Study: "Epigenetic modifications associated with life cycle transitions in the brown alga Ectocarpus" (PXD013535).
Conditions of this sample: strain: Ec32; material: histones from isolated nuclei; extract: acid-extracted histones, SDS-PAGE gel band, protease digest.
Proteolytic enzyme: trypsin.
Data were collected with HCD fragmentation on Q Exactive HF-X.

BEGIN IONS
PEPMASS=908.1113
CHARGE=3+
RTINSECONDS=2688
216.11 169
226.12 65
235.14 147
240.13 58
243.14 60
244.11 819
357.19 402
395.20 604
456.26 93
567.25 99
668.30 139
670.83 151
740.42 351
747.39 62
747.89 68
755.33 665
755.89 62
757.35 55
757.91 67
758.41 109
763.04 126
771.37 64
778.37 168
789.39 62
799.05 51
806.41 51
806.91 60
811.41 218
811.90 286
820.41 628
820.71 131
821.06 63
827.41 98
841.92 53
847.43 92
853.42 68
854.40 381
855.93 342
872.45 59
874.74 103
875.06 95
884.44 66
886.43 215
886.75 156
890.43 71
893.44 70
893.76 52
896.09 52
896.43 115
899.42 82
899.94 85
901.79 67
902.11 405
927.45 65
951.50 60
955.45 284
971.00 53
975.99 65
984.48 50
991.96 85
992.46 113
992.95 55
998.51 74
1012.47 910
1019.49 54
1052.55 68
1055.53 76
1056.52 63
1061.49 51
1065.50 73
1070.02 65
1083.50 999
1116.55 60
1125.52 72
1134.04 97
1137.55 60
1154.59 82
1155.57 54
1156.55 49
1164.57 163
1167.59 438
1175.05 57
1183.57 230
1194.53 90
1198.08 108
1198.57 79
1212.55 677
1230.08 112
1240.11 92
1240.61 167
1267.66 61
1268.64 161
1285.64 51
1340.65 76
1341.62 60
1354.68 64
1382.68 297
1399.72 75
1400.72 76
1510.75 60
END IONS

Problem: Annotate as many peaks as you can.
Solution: 395.20: y3 | 567.25: y5 | 668.30: y6 | 755.33: y7 | 854.40: y8 | 955.45: y9 | 1012.47: y10 | 1083.50: y11 | 1212.55: y12 | 1340.65: y13 | 670.83: y13++ | 778.37: y15++ | 991.96: y19++ | 1070.02: y20++ | 1134.04: y21++ | 1183.57: y22++ | 1240.11: y23++ | 244.11: b2 | 357.19: b3 | 456.26: b4 | 740.42: b6 | 1052.55: b9 | 1167.59: b10 | 1268.64: b11 | 1382.68: b12 | 755.89: b13++ | 820.41: b14++ | 855.93: b15++ | 884.44: b16++ | 1164.57: b22++ | 1065.50: y11-H2O | 1194.53: y12-H2O | 1061.49: y20-NH3++ | 1125.52: y21-NH3++ | 1175.05: y22-NH3++ | 747.39: b13-NH3++ | 811.41: b14-H2O++ | 811.90: b14-NH3++ | 847.43: b15-NH3++ | 975.99: b18-NH3++ | 1019.49: b19-NH3++ | 1155.57: b22-H2O++ | 216.11: a2 | 1354.68: a12 | 902.11: precursor-H2O+++ | 243.14: int. NK | 747.89: b13-NH3++ isotope | 992.46: y19++ isotope | 1240.61: y23++ isotope

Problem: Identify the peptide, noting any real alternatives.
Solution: GWIVQRPNTDTNKEAGTVSTGDYGR [99%]